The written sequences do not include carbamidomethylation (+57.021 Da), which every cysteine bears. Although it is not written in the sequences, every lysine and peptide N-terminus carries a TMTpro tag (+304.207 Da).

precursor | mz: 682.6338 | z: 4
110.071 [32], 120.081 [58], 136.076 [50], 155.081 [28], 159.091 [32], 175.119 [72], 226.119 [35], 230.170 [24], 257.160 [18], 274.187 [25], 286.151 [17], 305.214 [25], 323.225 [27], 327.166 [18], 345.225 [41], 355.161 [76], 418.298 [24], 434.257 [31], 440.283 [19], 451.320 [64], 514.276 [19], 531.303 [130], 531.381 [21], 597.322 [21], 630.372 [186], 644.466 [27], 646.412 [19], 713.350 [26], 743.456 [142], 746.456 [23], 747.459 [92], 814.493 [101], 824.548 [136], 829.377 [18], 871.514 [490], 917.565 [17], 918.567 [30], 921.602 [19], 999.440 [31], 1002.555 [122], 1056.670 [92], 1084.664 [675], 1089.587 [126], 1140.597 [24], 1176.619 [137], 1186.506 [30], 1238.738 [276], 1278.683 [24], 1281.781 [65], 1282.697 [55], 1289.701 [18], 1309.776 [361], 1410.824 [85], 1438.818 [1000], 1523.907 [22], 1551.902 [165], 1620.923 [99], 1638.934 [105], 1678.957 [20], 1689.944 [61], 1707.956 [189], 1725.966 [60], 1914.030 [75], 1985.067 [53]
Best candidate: SKPYPGAELSSMGAIVWAVR 99%
Formula: C112[13C]14H201N27[15N]4O33S; Theoretical neutral mass: 2726.5075 Da; Mass error: -0.5 ppm; Bonds covered: 17 of 19; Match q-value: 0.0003; Measured neutral mass: 2726.506 Da; Order not shown by the fragments: S1-K2, P5-G6
Identified fragments:
- b8+, 1438.818
- b4+, 1084.664
- y8+, 871.514
- b7+, 1309.776
- b6+, 1238.738
- b11-H2O+, 1707.956
- y5+, 630.372
- b9+, 1551.902
- y6+, 743.456
- y11+, 1176.619
- b2+, 824.548
- y4+, 531.303
- y10+, 1089.587
- y9+, 1002.555
- b10+, 1638.934
- y7+, 814.493
- b10-H2O+, 1620.923
- a4+, 1056.670
- a8+, 1410.824
- internal PGAE, 355.161
- b13+, 1914.030
- y1+, 175.119
- a7+, 1281.781
- b11+, 1725.966
- b14+, 1985.067
- imm. Y, 136.076
- y3+, 345.225
- internal PGA, 226.119
- imm. W, 159.091
- internal PG, 155.081
- cleaved tag, 305.214
- y2+, 274.187
- a9+, 1523.907
- b3+, 921.602
- y4-NH3+, 514.276
- y12+, 1289.701
- y2-NH3+, 257.160

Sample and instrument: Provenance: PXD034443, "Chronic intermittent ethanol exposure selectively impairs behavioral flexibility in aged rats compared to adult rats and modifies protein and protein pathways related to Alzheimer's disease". Organism: Rattus norvegicus. Sample details: material: hippocampus; time: young adult (8 weeks old at start); tmt mix: ethanol gavage and water gavage rats; fraction: 18. Enzymatic digestion was performed using trypsin. Instrument used: Q Exactive HF.